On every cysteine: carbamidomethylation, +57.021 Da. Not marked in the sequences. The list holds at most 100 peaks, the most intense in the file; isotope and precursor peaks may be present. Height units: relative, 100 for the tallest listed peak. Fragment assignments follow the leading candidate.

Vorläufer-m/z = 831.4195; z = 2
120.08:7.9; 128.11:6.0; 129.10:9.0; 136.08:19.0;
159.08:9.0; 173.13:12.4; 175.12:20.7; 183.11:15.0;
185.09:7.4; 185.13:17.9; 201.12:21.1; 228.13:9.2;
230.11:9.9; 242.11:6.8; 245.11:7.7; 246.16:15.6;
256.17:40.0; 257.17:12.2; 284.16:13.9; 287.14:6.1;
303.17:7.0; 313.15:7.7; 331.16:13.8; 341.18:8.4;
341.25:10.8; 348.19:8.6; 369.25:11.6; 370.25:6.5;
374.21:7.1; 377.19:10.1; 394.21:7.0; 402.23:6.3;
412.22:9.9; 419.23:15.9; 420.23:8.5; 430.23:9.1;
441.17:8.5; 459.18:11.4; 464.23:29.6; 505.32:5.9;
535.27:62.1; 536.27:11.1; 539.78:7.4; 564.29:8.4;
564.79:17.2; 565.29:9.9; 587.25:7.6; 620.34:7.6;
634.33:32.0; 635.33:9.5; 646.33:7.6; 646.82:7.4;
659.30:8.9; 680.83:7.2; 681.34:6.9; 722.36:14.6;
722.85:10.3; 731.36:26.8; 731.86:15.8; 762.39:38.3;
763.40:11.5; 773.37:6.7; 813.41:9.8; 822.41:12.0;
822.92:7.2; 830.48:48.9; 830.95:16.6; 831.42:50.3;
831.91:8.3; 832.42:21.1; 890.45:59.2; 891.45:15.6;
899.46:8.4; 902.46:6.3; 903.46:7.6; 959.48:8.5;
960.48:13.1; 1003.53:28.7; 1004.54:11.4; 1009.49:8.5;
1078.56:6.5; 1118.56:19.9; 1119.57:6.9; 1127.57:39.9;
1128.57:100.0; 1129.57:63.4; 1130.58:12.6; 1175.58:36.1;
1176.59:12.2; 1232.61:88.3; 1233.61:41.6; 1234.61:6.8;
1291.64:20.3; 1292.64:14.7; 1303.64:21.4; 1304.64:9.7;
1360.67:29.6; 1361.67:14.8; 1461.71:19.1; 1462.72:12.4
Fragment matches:
mz,ion
175.12,y1 +R
246.16,y2 +A
377.19,y3 +M
464.23,y4 +S
535.27,y5 +A
634.33,y6 +V
762.39,y7 +Q
890.45,y8 +Q
1003.53,y9 +I
1118.56,y10 +D
1175.58,y11 +G
1232.61,y12 +G
1303.64,y13 +A
1360.67,y14 +G
680.83,y14++
1461.71,y15 +T
731.36,y15++
201.12,b2 +VT
430.23,b5 +TGA
659.30,b8 +GGD
1127.57,b12
722.36,y15-H2O++
773.37,y16-NH3++
183.11,b2-H2O
284.16,b3-H2O
341.18,b4-H2O
412.22,b5-H2O
173.13,a2
402.23,a5
822.41,p-H2O++
159.08,int TG
228.13,int QV
230.11,int TGA
287.14,int TGAG
331.16,int TTGA
536.27,y5 isotope
635.33,y6 isotope
681.34,y14++ isotope
731.86,y15++ isotope
763.40,y7 isotope
822.92,p-H2O++ isotope
891.45,y8 isotope
1004.54,y9 isotope
1119.57,y10 isotope
1176.59,y11 isotope
1233.61,y12 isotope
1234.61,y12 2nd isotope
1304.64,y13 isotope
1361.67,y14 isotope
1462.72,y15 isotope
Best match: VTTGAGGDIQQVASMAR
ID confidence: confident
Chemical formula: C67H116N22O25S
Calculated mass: 1660.8203 Da
Share of listed intensity explained: 56%
Cleavages seen: 15 of 16
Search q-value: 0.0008
Observed mass: 1660.824 Da
Cleavage: one end was not made by the enzyme
Residues the ladder does not order: V1-T2

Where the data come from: Digested with trypsin. The instrument was Q Exactive, and the fragmentation method was HCD.